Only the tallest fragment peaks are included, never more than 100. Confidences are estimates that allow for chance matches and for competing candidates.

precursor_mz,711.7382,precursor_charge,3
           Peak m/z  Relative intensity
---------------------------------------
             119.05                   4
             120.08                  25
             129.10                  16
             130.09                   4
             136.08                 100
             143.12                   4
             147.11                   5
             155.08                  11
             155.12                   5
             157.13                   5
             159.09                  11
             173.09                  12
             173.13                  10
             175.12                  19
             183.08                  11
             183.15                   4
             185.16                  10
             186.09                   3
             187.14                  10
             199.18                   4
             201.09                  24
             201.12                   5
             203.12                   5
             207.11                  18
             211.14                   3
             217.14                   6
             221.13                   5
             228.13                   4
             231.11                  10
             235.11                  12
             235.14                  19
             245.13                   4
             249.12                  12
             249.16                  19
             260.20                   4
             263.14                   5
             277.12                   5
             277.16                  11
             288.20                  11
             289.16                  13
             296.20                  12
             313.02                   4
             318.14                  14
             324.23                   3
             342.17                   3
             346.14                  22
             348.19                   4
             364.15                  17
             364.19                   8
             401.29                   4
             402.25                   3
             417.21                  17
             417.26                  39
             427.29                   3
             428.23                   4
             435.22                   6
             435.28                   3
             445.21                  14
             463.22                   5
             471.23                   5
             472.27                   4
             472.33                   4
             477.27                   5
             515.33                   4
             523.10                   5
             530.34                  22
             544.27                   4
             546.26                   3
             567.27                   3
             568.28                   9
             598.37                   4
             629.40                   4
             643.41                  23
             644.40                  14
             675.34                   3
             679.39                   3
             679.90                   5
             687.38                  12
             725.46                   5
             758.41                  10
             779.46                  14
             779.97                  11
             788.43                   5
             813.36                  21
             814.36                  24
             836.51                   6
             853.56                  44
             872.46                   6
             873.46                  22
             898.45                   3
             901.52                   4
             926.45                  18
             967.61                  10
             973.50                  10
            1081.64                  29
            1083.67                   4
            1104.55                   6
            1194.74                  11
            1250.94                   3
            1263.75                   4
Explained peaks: 129.10 [y1-H2O], 130.09 [y1-NH3], 136.08 [Y immonium], 147.11 [y1], 173.09 [a2], 183.08 [b2-H2O], 201.09 [b2], 228.13 [int. IGG], 324.23 [int. PLL], 342.17 [int. INN], 346.14 [b3-H2O], 364.15 [b3], 364.19 [int. SLY], 417.26 [y4], 427.29 [y8(2+)], 445.21 [b4-H2O], 463.22 [b4], 477.27 [int. ISLY], 530.34 [y5], 679.39 [y12(2+)], 758.41 [b7-H2O], 779.46 [y14(2+)], 853.56 [y8], 967.61 [y9], 1081.64 [y10], 1194.74 [y11]
Candidate peptides:
1. EAYVISLYINNPLLIGGRK, almost certain, 99%
Molecular formula: C99H161N25O27
Theoretical neutral mass: 2132.1994 Da
Bond coverage: 12 of 18
Protein match: Polyglutamylase complex subunit TTLL1 (TTLL1, O95922)
Residues: 176-194
Protein's organism: Homo sapiens
Residues the ladder does not order: E1-A2, S6-L7, P12-L14, G16-R18

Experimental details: Sample source (organism): Homo sapiens. Proteins were subjected to digestion with trypsin. Precursor fragmentation: HCD.